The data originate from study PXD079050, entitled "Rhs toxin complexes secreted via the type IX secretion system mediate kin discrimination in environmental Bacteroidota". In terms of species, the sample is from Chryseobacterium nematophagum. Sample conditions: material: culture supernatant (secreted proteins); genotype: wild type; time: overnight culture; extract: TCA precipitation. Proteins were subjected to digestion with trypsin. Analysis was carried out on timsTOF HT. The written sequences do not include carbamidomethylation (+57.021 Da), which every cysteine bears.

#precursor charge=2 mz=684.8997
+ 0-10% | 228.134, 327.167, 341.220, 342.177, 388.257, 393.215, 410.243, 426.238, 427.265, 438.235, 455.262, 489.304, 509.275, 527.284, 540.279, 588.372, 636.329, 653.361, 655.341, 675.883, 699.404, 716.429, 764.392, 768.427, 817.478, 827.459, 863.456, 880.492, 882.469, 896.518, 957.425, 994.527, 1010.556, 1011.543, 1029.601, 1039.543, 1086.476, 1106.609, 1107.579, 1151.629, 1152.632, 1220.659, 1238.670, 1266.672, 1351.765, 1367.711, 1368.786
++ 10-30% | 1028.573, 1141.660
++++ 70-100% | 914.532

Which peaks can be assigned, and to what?
228.13 (b(2)), 327.17 (internal-PTQ), 341.22 (b(3)), 342.18 (internal-NLN), 388.26 (y(3)), 426.24 (internal-LNPT), 427.27 (a(4)), 438.24 (b(4)-NH3), 455.26 (b(4)), 489.30 (y(4)), 527.28 (internal-PTQVT), 588.37 (y(5)), 636.33 (b(6)-NH3), 653.36 (b(6)), 655.34 (internal-PTQVTQ), 675.88 (prec-H2O^2), 699.40 (y(6)-NH3), 716.43 (y(6)), 764.39 (b(7)-NH3), 817.48 (y(7)), 863.46 (b(8)-NH3), 880.49 (b(8)), 896.52 (y(8)-H2O), 914.53 (y(8)), 1010.56 (y(9)-H2O), 1011.54 (y(9)-NH3), 1028.57 (y(9)), 1141.66 (y(10)), 1238.67 (y(11)-NH3), 1368.79 (prec)

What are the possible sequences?
1. LNLNPTQVTQIK 99%

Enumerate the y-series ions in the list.
y3, y4, y5, y6, y7, y8, y9 and y10.

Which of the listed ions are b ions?
b2, b3, b4, b6 and b8.